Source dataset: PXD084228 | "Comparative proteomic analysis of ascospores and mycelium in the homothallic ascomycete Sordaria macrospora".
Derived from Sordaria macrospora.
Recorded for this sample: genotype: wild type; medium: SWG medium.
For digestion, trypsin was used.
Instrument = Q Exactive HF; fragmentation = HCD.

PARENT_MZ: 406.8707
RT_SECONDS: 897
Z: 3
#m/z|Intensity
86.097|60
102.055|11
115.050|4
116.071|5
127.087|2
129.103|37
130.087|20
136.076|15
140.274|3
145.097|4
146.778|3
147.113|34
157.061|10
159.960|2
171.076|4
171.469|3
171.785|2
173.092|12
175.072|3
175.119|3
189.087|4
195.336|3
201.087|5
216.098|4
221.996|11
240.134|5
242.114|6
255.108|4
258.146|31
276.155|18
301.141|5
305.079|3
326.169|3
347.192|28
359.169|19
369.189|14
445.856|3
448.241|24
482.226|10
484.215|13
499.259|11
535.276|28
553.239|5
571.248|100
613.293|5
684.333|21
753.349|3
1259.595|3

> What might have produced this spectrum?
SDRPDLSTAEK
How sure: very strong

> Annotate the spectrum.
b5 (571.248) | imm. L/I (86.097) | y1-H2O (129.103) | y1 (147.113) | y2-H2O (258.146) | y3 (347.192) | y5 (535.276) | y4 (448.241) | b6 (684.333) | y1-NH3 (130.087) | b3 (359.169) | y2 (276.155) | int DRP (369.189) | int DRPD (484.215) | int TA (173.092) | imm. E (102.055) | int AE (201.087) | b5-H2O (553.239) | int TA-CO (145.097) | int ST-H2O (171.076) | int ST (189.087) | a2 (175.072) | b7-H2O (753.349) | int PDL (326.169)

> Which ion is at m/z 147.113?
Peak m/z 147.113 -> y1: the last residue (K), charge 1+.

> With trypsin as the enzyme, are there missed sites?
The peptide contains none.